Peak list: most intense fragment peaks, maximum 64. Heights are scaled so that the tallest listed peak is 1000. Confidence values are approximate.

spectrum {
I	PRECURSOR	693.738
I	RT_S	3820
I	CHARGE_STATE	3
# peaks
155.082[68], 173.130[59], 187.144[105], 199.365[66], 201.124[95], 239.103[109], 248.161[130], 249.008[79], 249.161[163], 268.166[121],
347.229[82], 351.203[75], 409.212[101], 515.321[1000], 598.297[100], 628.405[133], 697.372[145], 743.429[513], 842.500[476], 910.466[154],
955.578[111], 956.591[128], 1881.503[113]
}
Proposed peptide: IYSPHVVNLTLVDLPGITK [very high]
Monoisotopic mass: 2078.1776 Da; Explained intensity: 78%; Bond coverage: 9 of 18; Taxon: Dictyostelium discoideum; Order not shown by the fragments: I1-H5, V7-N8, L9-T10, P15-I17, T18-K19
Annotated peaks:
155.082  int. PG
201.124  y4-NH3++
248.161  y2
249.161  a2
268.166  int. LPG
515.321  y5
598.297  b5
628.405  y6
697.372  b6
743.429  y7
842.500  y8
910.466  b8
955.578  y9

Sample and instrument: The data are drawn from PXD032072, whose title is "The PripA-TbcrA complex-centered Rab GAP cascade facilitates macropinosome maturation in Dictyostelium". Derived from Dictyostelium discoideum. Proteins were digested with trypsin. Spectra were acquired by HCD fragmentation; the instrument was Q Exactive.